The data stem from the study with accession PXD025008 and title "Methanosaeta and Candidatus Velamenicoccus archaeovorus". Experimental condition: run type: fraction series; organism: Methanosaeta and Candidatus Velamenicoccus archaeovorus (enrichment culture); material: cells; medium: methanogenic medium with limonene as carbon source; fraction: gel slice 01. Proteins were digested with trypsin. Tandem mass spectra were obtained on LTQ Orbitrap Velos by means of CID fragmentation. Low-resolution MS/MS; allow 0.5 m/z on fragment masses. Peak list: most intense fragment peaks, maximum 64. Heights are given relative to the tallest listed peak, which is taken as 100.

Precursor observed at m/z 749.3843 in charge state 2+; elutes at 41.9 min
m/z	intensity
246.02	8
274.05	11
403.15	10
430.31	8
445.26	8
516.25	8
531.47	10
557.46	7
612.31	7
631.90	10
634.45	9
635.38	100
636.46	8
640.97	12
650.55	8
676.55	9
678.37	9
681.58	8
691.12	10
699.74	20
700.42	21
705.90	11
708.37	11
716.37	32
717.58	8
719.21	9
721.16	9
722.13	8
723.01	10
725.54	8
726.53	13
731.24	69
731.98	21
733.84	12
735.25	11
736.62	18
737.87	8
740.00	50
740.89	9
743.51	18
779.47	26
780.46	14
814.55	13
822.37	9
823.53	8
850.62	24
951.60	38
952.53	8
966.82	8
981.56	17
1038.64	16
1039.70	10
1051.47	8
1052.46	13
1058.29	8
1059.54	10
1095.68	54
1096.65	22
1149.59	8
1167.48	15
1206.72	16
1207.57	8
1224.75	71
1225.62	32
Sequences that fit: {"VC[+71.0371]EGSTATFTVLAK": "very high"}
Precursor mass error: -0.3 ppm | Explained intensity: 43% | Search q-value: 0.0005 | Order taken from the database: V1-C2, L12-K14
Assigned peaks:
m/z 430.31: y_4
m/z 531.47: y_5
m/z 678.37: y_6
m/z 779.47: y_7
m/z 850.62: y_8
m/z 951.60: y_9
m/z 1038.64: y_10
m/z 1095.68: y_11
m/z 1224.75: y_12
m/z 274.05: b_2
m/z 403.15: b_3
m/z 719.21: b_7
m/z 1167.48: b_11
m/z 1206.72: y_12-H2O
m/z 1051.47: b_10-NH3
m/z 1149.59: b_11-H2O
m/z 740.00: precursor-H2O 2+
m/z 780.46: y_7 isotope
m/z 952.53: y_9 isotope
m/z 1039.70: y_10 isotope
m/z 1096.65: y_11 isotope
m/z 1207.57: y_12-H2O isotope
m/z 1225.62: y_12 isotope